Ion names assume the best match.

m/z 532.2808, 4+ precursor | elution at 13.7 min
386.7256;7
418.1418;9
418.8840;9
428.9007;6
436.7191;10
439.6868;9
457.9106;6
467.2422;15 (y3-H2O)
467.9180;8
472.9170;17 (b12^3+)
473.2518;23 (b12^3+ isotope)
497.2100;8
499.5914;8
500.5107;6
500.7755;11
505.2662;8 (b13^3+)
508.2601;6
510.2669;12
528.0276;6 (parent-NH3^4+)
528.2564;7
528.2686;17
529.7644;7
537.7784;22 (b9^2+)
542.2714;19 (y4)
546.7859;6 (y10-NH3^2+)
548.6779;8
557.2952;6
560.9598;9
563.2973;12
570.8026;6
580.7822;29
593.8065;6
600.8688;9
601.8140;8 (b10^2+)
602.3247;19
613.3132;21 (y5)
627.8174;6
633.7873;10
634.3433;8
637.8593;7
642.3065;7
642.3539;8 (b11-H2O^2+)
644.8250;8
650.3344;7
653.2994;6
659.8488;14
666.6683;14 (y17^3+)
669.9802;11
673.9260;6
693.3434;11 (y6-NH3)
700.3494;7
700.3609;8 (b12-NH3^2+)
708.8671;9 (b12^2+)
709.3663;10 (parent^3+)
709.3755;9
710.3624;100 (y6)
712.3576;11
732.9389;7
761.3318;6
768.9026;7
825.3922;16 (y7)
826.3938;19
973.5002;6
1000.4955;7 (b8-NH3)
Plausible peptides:
1) KKNNRFNDGKVDPAGRYF (very likely)
PTMs: none
Monoisotopic mass: 2125.0817 Da
Explained intensity: 44%
Cleavages seen: 7 of 17
Source protein: Regucalcin (Rgn, Q64374)
Residues: 97-114
Taxon: Mus musculus

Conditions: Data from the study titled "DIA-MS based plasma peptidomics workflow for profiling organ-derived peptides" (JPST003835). This one is from Mus musculus. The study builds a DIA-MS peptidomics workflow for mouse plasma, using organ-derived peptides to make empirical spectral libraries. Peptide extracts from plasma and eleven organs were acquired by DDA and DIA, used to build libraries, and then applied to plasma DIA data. The sample: material: liver; extract: endogenous peptide extract. The samples were not digested with a protease. Acquisition instrument: timsTOF HT.